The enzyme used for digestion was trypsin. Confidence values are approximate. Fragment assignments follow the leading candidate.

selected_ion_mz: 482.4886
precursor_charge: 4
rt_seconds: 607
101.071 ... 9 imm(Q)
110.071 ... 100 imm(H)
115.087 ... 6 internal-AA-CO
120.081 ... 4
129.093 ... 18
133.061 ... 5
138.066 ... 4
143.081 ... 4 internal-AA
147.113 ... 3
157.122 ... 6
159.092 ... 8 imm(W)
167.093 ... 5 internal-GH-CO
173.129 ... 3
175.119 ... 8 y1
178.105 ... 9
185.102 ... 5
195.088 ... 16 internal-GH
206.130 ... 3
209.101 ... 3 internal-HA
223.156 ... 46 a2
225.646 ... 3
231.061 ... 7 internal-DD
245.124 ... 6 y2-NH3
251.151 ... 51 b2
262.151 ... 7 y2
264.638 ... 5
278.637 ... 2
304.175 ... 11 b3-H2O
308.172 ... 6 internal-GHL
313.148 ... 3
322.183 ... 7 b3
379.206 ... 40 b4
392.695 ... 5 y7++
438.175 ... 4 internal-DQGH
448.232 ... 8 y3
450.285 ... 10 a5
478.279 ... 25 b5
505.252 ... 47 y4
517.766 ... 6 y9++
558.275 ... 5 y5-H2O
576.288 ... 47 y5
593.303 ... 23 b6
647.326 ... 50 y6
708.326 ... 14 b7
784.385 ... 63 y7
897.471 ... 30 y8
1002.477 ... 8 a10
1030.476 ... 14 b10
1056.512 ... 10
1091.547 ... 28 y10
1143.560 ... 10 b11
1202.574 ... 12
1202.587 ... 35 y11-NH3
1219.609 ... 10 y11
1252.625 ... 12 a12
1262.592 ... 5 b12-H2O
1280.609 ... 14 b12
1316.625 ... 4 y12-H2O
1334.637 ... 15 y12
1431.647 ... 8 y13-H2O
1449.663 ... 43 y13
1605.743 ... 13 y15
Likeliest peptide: HLAGVDDQGHLHAAGWSR (0.99)
Elemental formula: C83H123N29O25
Intensity explained: 90%
Cleavages seen: 16 of 17
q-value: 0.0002
Observed mass: 1925.925 Da